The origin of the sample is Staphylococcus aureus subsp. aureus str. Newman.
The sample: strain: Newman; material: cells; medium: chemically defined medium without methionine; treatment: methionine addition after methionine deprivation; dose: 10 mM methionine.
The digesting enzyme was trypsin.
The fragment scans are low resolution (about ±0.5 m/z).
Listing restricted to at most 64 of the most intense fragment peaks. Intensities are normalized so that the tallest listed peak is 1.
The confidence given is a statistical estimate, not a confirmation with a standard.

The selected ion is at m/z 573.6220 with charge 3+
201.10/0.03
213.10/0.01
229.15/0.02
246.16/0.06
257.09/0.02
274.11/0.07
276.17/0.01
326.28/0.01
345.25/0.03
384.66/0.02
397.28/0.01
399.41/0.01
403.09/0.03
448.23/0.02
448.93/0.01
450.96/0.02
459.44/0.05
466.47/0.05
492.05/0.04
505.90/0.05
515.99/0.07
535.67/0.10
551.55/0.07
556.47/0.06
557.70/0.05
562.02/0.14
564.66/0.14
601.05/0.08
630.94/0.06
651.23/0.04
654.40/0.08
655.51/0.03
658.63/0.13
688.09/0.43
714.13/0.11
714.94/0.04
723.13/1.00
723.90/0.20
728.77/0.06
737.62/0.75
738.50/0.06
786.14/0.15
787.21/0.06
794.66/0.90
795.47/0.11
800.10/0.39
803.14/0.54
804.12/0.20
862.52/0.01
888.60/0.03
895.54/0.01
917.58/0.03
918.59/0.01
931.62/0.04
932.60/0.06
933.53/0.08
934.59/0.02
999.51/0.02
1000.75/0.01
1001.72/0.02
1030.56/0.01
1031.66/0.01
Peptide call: MNVNIHDKIENYTK, probability 99%
Mods: none
Theoretical neutral mass: 1717.8458 Da
Error: -0.9 ppm
Explained intensity: 35%
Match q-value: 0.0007
Measured neutral mass: 1717.844 Da
Order taken from the database: I5-H6, K8-I9, E10-K14
Assignments: y5 at 654.40, y7 at 895.54, y7 2+ at 448.23, y8 2+ at 505.90, y10 2+ at 630.94, y11 2+ at 688.09, y12 2+ at 737.62, y13 2+ at 794.66, b2 at 246.16, b3 at 345.25, b2-NH3 at 229.15, y5 13C at 655.51